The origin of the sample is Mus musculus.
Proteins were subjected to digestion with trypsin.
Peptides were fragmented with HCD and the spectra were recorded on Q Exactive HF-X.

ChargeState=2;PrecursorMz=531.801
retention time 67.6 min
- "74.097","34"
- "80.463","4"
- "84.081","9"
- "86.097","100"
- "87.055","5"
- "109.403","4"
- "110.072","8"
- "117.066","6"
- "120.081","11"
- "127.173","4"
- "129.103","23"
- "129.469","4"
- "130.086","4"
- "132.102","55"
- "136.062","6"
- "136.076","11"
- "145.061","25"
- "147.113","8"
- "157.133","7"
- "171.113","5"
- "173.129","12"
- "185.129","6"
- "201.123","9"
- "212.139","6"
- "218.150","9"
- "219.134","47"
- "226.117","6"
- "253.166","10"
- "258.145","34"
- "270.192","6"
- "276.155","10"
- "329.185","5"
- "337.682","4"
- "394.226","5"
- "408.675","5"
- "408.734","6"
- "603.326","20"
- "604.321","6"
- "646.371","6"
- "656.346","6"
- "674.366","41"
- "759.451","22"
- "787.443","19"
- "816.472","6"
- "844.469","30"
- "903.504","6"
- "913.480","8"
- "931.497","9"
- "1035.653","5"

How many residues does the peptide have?
Its length is 10 residues.

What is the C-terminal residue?
Leucine or isoleucine, i.e. L/I.

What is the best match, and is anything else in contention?
#1 IRFGEALGSL - near certain, 99%

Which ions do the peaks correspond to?
* 132.102 = y1
* 219.134 = y2
* 276.155 = y3
* 270.192 = b2
* 603.326 = b5
* 674.366 = b6
* 337.682 = b6++
* 787.443 = b7
* 394.226 = b7++
* 844.469 = b8
* 931.497 = b9
* 201.123 = y2-H2O
* 258.145 = y3-H2O
* 253.166 = b2-NH3
* 656.346 = b6-H2O
* 913.480 = b9-H2O
* 646.371 = a6
* 759.451 = a7
* 816.472 = a8
* 903.504 = a9
* 117.066 = int GS-CO
* 145.061 = int GS
* 157.133 = int AL-CO
* 171.113 = int LG
* 185.129 = int AL
* 86.097 = L/I immonium
* 120.081 = F immonium